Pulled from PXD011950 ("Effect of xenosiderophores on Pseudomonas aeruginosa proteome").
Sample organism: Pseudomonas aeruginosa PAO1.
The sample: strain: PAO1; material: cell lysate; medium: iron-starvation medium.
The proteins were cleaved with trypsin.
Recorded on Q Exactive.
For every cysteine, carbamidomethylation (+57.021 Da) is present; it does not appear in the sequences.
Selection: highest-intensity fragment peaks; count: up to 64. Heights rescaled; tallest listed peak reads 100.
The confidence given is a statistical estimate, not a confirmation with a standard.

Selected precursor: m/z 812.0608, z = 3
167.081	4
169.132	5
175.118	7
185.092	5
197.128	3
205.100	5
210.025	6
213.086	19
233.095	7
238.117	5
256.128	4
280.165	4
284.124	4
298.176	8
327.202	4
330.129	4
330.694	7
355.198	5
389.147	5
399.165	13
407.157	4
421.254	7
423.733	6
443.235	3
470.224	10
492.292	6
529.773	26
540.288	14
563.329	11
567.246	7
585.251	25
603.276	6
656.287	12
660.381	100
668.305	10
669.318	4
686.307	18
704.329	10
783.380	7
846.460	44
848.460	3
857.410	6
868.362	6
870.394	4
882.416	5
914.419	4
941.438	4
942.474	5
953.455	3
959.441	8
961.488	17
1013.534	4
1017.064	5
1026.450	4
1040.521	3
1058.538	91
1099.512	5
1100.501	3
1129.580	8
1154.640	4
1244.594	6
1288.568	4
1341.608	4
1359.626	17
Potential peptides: unassigned
Precursor neutral mass: 2433.161 Da